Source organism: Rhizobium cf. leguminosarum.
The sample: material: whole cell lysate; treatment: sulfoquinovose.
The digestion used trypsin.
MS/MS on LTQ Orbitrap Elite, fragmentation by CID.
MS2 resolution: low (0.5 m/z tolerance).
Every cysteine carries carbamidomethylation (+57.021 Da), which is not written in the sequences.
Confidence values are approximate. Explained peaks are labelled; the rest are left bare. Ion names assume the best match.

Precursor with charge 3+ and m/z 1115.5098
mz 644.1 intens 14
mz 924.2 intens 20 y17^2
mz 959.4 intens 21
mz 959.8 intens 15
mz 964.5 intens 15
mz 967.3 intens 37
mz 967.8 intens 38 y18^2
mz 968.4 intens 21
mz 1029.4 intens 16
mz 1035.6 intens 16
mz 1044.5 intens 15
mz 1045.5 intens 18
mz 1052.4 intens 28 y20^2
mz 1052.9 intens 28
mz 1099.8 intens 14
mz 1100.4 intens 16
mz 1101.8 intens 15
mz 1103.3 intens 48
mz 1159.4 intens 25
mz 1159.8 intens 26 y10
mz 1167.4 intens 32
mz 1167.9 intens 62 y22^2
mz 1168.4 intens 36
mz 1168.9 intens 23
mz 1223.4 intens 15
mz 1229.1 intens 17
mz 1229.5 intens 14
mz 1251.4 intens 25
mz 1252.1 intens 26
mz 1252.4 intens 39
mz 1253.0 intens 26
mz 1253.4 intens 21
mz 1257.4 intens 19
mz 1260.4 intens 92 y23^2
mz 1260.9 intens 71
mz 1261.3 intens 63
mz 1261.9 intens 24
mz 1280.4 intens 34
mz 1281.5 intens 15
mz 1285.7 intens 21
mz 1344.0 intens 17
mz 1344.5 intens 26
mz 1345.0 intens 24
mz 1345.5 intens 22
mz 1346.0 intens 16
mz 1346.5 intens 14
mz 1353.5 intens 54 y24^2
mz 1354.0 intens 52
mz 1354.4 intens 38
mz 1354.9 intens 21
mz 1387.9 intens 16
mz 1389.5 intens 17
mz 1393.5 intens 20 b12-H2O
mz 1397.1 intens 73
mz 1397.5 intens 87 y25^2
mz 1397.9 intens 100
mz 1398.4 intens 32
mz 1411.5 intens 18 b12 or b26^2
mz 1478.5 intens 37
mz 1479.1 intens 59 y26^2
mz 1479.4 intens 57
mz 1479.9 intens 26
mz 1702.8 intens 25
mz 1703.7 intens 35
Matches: {"AGLFYSWWDDGLSGETDDIGSVVTLHNSM[Oxidation]R": 0.90}
Modifications: oxidation on M29; Monoisotopic mass: 3343.5092 Da; Share of listed intensity explained: 25%; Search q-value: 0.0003; Neutral mass: 3343.508 Da